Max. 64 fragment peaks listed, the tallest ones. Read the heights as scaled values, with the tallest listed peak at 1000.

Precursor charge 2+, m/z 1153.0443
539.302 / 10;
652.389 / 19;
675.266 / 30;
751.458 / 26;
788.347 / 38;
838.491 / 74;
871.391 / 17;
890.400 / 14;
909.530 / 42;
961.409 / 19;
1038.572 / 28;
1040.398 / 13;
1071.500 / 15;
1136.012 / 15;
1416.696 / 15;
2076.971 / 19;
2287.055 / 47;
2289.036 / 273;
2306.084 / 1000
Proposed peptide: VEDMAELTC[Trioxidation]LNEASVLHNLR
Est. probability: 90%
PTMs: trioxidation on C9 | Formula: C94H157N27O36S2 | Theoretical neutral mass: 2304.0726 Da | Mass error: +0.6 ppm | Intensity explained: 19% | Cleavages seen: 11 of 19 | Protein match: Myosin-11 (Myh11, O08638) | Protein positions: 87-106 | Species: Mus musculus | Order not shown by the fragments: V1-E2, D3-E6, L10-N11, H17-R20
Annotated peaks:
539.302 / 10 y_4;
652.389 / 19 y_5;
675.266 / 30 b_6;
751.458 / 26 y_6;
788.347 / 38 b_7;
838.491 / 74 y_7;
871.391 / 17 b_8-18;
890.400 / 14 ?;
909.530 / 42 y_8;
961.409 / 19 ?;
1038.572 / 28 y_9;
1040.398 / 13 b_9;
1071.500 / 15 ?;
1136.012 / 15 ?;
1416.696 / 15 y_12;
2076.971 / 19 y_18;
2287.055 / 47 ?;
2289.036 / 273 ?;
2306.084 / 1000 ?

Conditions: The analysed material came from Mus musculus. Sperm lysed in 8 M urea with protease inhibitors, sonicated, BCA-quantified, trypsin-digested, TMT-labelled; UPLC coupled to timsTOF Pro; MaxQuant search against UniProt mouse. Recorded for this sample: material: sperm from caudal epididymis; time: 8 weeks old; multiplexed genotypes: Tmem232 knockout and wild type. Proteins were subjected to digestion with trypsin. The mass spectrometer was timsTOF Pro. Multiply charged fragments may be listed at their singly charged m/z, since the data were charge-deconvoluted.